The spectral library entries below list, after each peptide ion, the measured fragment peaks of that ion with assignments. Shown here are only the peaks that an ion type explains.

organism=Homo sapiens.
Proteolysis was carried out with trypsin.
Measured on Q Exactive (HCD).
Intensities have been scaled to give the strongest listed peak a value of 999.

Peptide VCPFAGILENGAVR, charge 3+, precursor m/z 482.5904
mz 102.055 intensity 336 Imm-E
mz 120.081 intensity 415 Imm-F
mz 158.092 intensity 134 y1-NH3
mz 175.090 intensity 498 a2
mz 175.119 intensity 704 y1
mz 203.084 intensity 285 b2
mz 215.139 intensity 186 int LE-CO
mz 217.133 intensity 728 int PF-CO
mz 243.108 intensity 113 int NGA
mz 243.133 intensity 150 int LE
mz 245.128 intensity 465 int PF
mz 257.160 intensity 134 y2-NH3
mz 274.187 intensity 305 y2
mz 316.165 intensity 334 int PFA
mz 373.186 intensity 631 int PFAG
mz 402.245 intensity 677 y4
mz 486.270 intensity 370 int PFAGI
mz 499.261 intensity 244 y5-NH3
mz 516.288 intensity 999 y5
mz 575.265 intensity 235 b6
mz 627.324 intensity 214 y6-H2O
mz 628.309 intensity 344 y6-NH3
mz 645.334 intensity 671 y6
mz 758.417 intensity 385 y7
mz 928.523 intensity 132 y9
mz 999.557 intensity 160 y10
Confidence: secure